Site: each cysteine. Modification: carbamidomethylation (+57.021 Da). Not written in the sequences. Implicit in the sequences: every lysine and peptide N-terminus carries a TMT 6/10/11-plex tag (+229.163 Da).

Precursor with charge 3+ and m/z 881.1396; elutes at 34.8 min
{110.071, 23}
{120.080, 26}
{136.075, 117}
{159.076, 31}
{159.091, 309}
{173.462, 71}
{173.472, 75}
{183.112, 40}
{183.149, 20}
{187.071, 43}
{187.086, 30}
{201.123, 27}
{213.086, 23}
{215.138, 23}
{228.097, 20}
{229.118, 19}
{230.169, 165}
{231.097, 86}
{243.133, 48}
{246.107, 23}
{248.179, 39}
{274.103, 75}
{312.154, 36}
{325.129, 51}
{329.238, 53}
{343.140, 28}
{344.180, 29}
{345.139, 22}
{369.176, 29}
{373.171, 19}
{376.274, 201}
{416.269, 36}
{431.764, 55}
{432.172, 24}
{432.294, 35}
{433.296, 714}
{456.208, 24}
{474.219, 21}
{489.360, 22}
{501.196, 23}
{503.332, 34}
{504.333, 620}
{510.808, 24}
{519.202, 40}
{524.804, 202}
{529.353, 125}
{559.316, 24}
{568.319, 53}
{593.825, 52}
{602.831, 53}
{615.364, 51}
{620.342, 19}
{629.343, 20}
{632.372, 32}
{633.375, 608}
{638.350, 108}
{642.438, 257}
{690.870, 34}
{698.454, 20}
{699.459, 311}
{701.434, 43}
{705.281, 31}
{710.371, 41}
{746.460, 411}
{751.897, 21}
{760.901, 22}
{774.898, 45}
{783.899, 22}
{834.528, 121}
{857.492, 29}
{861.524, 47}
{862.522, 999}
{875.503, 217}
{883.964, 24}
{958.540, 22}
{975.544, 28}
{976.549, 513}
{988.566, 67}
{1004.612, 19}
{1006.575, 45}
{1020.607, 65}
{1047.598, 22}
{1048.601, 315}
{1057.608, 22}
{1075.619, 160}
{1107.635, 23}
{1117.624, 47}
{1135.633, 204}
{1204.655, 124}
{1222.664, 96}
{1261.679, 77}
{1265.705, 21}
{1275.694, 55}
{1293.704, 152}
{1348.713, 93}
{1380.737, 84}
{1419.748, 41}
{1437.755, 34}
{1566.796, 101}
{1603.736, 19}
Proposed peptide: VSLLGYWSSASGEVTELEAGK
Confidence: almost certain, 99%
Other contenders: n/a
Modifications: only the fixed ones
Mass error: -3.1 ppm
Peak assignments:
* 136.075 = immonium Y
* 159.076 = int. SA
* 159.091 = immonium W
* 183.112 = int. SL-18
* 187.071 = int. GE
* 201.123 = int. SL
* 213.086 = int. TE-18
* 215.138 = int. EL-28
* 228.097 = int. SSA-18
* 229.118 = int. EV
* 230.169 = intact tag
* 231.097 = int. TE
* 243.133 = int. EL
* 246.107 = int. SSA
* 274.103 = int. SGE
* 329.238 = b1
* 344.180 = int. TEL
* 345.139 = int. ASGE
* 373.171 = int. SGEV
* 376.274 = y1
* 416.269 = b2
* 433.296 = y2
* 504.333 = y3
* 529.353 = b3
* 593.825 = y9-18^2
* 602.831 = y9^2
* 615.364 = y4-18
* 633.375 = y4
* 642.438 = b4
* 699.459 = b5
* 746.460 = y5
* 834.528 = a6
* 857.492 = y6-18
* 862.522 = b6
* 875.503 = y6
* 958.540 = y7-18
* 976.549 = y7
* 1020.607 = a7
* 1048.601 = b7
* 1057.608 = y8-18
* 1075.619 = y8
* 1107.635 = a8
* 1117.624 = b8-18
* 1135.633 = b8
* 1204.655 = y9
* 1222.664 = b9
* 1261.679 = y10
* 1265.705 = a10
* 1275.694 = b10-18
* 1293.704 = b10
* 1348.713 = y11
* 1380.737 = b11
* 1419.748 = y12
* 1437.755 = b12
* 1566.796 = b13

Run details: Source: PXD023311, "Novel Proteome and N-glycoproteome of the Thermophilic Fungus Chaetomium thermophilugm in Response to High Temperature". The analysed material came from Thermochaetoides thermophila. Experimental condition: strain: CGMCC 3.17990; material: mycelium; medium: CCM medium; time: 3 days growth; temperature: 30, 50 and 55 °C mixed in one TMT set; fraction: 6. enzyme=trypsin. For these measurements the instrument was Q Exactive Plus and fragmentation was done by HCD.